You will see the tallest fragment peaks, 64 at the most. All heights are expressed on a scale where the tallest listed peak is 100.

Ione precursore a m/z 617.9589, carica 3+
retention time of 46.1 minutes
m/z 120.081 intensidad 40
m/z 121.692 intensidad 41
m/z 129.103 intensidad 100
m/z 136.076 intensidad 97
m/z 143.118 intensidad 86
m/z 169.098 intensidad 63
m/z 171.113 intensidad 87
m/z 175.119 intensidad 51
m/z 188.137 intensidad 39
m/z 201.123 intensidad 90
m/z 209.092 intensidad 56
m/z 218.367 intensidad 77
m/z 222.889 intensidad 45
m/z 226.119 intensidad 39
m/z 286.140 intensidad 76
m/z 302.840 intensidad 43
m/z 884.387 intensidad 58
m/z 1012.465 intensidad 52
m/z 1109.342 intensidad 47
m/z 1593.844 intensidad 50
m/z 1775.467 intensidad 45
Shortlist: {"AVDLGDTPAGAGDDWVHR": "good, 90%"}
Modified residues: none; Molecular formula: C79H118N24O28; Calculated monoisotopic mass: 1850.8547 Da; Precursor mass error: +0.1 ppm; Explained intensity: 30%; Bond coverage: 4 of 17; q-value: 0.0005; Neutral mass: 1850.855 Da; Termini: one end was not made by the enzyme; Stretches of unproven order: A1-V2, L4-A9, G10-H17
Annotated peaks:
171.113 b2
143.118 a2
286.140 b3
1012.465 y9
175.119 y1
226.119 int(PAG)

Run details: Sample details: material: conidial surface peptides (trypsin shaving); medium: potato dextrose agar. The peptides come from proteins digested with trypsin. The measurements were made on Q Exactive HF.